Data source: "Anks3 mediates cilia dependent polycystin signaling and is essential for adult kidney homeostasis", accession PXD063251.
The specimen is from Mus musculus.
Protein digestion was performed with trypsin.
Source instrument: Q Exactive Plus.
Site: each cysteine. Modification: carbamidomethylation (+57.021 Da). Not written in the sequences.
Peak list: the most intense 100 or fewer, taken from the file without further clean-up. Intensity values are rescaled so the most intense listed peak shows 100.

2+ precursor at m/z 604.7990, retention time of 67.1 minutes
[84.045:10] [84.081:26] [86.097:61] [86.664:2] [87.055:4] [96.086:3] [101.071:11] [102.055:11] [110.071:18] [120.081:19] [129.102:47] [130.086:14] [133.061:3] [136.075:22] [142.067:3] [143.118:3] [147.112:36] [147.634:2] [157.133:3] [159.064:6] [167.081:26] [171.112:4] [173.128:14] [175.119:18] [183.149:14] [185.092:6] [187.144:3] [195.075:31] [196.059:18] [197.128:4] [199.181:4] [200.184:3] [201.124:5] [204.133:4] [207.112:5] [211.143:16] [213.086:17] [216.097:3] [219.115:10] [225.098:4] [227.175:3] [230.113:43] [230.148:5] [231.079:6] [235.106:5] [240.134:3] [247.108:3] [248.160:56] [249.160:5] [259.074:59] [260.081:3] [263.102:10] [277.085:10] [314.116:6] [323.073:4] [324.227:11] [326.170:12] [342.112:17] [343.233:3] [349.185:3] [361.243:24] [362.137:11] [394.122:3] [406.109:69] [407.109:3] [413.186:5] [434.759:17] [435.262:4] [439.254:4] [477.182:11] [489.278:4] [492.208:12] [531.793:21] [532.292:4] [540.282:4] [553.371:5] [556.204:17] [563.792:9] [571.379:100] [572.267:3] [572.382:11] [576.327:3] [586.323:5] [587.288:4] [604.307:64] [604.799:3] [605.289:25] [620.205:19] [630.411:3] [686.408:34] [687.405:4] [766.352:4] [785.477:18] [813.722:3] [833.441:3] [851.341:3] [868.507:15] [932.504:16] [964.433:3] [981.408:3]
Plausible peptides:
#1 EM[+15.9949]M[+15.9949]VDPLLTK (prob. 0.99)
Modifications: oxidation on M2 and oxidation on M3
Chemical formula: C51H89N11O18S2
Mass error: +0.5 ppm
Bond coverage: 7 of 9
Protein match: Probable ATP-dependent RNA helicase DHX35 (Dhx35, A2ACQ1)
Residues: 160-169
Measured neutral mass: 1207.583 Da
Fragment annotation:
ion	m/z
y5	571.379
b3-H2O	406.109
L/I immonium	86.097
b2-H2O	259.074
y2	248.160
y1-H2O	129.102
y1	147.112
y6	686.408
K-NH3 immonium	84.081
y3	361.243
b5-H2O	620.205
y7	785.477
b2-CH4SO	213.086
y8	932.504
int(PL)	211.143
y8-CH4SO	868.507
y1-NH3	130.086
int(PL-CO)	183.149
int(DPL)	326.170
int(M[+15.9949]VD)	362.137
y5 M+1	572.382
int(PLL)	324.227
a1	102.055
b2	277.085
E-H2O immonium	84.045
int(M[+15.9949]V-CO)	219.115
y2-H2O	230.148
y5-H2O	553.371
int(LL-CO)	199.181
y6 M+1	687.405
int(DPLL)	439.254
int(LL)	227.175
y3-H2O	343.233
int(M[+15.9949]V)	247.108
b3-H2O M+1	407.109
parent^2+	604.799